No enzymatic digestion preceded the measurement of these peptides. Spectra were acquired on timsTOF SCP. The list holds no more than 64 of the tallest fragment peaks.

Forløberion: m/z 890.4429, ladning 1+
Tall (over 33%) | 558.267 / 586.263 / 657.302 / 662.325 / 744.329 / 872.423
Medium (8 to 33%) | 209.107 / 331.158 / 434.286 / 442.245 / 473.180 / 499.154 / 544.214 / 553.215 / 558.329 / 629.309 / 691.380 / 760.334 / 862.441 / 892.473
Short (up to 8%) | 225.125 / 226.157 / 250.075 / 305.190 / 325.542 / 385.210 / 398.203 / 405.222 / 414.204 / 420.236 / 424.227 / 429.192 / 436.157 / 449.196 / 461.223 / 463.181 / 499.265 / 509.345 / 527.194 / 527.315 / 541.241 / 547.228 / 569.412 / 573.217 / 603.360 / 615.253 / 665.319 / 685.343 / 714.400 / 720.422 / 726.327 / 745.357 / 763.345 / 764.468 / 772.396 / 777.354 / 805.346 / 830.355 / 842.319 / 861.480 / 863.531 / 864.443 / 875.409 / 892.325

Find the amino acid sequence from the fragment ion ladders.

Precursor m/z 890.4429 at 1+ works out to 889.436 Da neutral mass.

y series, C-terminal residue first, counted from water plus a proton (19.018):
y? 305.190: +286.172 = a gap that this step does not resolve
y? 442.245: +137.055 = H
y? 499.265: +57.020 = G
y? 662.325: +163.060 = Y
y? 777.354: +115.029 = D
Going from the last y ion to the whole peptide (MH+): 113.09 = L/I

b series | from N-terminus | start H+ (1.007):
b? 449.196: +448.189 = a gap that this step does not resolve
b? 586.263: +137.067 = H
b? 657.302: +71.039 = A
b? 744.329: +87.027 = S
MH+ - H2O - last b ion: 128.10 = K

It matches IDYGHASK, which is 889.429 Da by calculation. Caveat: nothing in these steps tells L from I.

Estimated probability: 99%
Explained peaks: 209.107 is internal-HA | 305.190 is y3 | 424.227 is y4-H2O | 429.192 is internal-YGHA | 442.245 is y4 | 449.196 is b4 | 473.180 is internal-DYGH | 499.265 is y5 | 558.267 is a5 | 586.263 is b5 | 629.309 is a6 | 657.302 is b6 | 662.325 is y6 | 726.327 is b7-H2O | 744.329 is b7 | 760.334 is y7-NH3 | 777.354 is y7 | 872.423 is precursor-H2O